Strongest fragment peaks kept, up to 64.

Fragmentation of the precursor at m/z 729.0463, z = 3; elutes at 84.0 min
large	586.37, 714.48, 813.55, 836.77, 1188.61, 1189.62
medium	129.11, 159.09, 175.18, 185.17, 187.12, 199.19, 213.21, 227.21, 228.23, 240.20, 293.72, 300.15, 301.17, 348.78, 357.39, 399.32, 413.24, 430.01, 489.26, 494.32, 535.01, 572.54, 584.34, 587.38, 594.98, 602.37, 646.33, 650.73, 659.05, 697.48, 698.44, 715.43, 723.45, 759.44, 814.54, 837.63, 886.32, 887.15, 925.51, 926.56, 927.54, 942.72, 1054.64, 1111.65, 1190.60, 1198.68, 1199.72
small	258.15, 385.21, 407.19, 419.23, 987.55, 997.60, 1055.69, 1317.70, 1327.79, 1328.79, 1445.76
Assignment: DLAVDLIEKYVGQ[+0.9840]FLASM[+15.9949]R (0.80)
Measured neutral mass: 2184.117 Da
Fragment assignments: y1 at 175.18; y8 at 926.56; y10 at 1188.61; y10^2 at 594.98; y14^2 at 836.77; b3 at 300.15; b4 at 399.32; b9 at 997.60; y11^2 or b12^2 at 659.05; b13-H2O^2 or y12-H2O^2 at 714.48; y8 13C at 927.54; y10 13C at 1189.62

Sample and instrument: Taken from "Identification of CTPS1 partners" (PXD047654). Source species: Homo sapiens. Recorded for this sample: strain: HEK293T; material: cells; extract: GFP-Trap immunoprecipitate, on-bead tryptic digest. The protease here was trypsin. MS instrument: Orbitrap Fusion | fragmentation: HCD. Fragment tolerance: 0.5 m/z.